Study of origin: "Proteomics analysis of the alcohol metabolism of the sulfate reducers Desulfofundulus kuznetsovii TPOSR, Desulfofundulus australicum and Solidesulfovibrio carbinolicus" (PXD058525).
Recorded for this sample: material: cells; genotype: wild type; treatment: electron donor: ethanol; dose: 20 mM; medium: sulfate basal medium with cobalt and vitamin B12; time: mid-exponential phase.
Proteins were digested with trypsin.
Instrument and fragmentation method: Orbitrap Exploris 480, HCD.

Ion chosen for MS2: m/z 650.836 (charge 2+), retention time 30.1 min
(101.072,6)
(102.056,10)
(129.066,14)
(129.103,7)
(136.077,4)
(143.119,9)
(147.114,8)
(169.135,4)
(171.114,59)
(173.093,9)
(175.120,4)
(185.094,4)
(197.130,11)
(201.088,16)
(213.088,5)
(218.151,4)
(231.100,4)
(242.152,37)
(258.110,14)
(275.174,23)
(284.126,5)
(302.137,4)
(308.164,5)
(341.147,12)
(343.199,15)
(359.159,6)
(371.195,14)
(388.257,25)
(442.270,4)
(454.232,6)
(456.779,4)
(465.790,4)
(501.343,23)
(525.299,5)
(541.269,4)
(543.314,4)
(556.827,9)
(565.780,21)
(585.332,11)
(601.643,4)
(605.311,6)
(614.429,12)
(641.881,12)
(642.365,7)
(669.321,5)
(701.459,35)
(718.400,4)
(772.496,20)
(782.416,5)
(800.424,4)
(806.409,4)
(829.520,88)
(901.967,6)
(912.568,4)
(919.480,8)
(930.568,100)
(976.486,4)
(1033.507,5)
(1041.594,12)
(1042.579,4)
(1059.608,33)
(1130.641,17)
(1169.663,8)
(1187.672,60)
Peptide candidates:
1. AVPGEELGELMR (0.90)
Modified residues: none
Calculated monoisotopic mass: 1299.6493 Da
Bonds covered: 7 of 11
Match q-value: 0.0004
Source protein: Diguanylate cyclase (C3Y92_14090, A0A4P6HQU7)
Position in protein: 545-556
Precursor neutral mass: 1299.657 Da
Residues the ladder does not order: A1-V2, G8-M11
Assignments: b_2 at 171.114, y_10^2+ at 565.780, Imm-E at 102.056, a_2 at 143.119, y_5 at 605.311, b_5 at 454.232, y_9 at 1033.507, y_6 at 718.400, y_8 at 976.486, y_1 at 175.120
Probable second peptide in the scan: IGAETGASILLGAK (2+, m/z 650.88): y_1 at 147.114, y_2 at 218.151, b_3 at 242.152, y_3 at 275.174, b_4 at 371.195, y_4 at 388.257, y_5 at 501.343, y_6 at 614.429, y_7 at 701.459, y_8 at 772.496, b_9 at 800.424, y_9 at 829.520, y_10 at 930.568, y_11 at 1059.608, y_13 at 1187.672